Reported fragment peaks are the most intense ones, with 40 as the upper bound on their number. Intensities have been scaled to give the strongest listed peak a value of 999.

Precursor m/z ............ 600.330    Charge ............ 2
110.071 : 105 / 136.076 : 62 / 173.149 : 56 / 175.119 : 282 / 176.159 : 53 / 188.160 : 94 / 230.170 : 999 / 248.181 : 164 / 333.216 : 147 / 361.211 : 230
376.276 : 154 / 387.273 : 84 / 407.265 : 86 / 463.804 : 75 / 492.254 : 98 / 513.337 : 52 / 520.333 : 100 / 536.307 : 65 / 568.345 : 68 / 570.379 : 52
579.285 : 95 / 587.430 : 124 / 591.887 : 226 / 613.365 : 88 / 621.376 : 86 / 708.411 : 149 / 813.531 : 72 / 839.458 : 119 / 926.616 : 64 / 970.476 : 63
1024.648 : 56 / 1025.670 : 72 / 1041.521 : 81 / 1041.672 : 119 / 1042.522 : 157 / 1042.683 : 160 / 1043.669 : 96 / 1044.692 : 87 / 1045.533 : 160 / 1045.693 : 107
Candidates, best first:
  (tmt)-MMSTGSK(tmt) 0.99
Modifications: a TMT 6/10/11-plex tag on the N-terminus and a TMT 6/10/11-plex tag on K7; Backbone bonds with an ion: 5 of 6; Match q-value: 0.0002; Precursor neutral mass: 1198.645 Da
What each peak is: [(230.170, "cleaved tag"), (333.216, "a1"), (361.211, "b1"), (376.276, "y1"), (492.254, "b2"), (520.333, "y3"), (579.285, "b3"), (621.376, "y4"), (708.411, "y5"), (839.458, "y6")]

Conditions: Species in the dataset: Homo sapiens and Mus musculus. The study identifies ubiquitination substrates of the E3 ligase TRIM2 with ubiquitin-specific proximity labelling and TMT proteomics in transfected HEK293-T cells, maps TMEM106B ubiquitination sites and interactors, and profiles the full proteome of wild type versus TRIM2/TRIM3 double knockout mouse stem cell-derived neurons. Experimental condition: method: TMT isobaric labelling, high pH reversed-phase fractionation, nanoLC-MS/MS DDA; fraction: fraction 3. The enzyme used for digestion was trypsin. Fragmentation: HCD.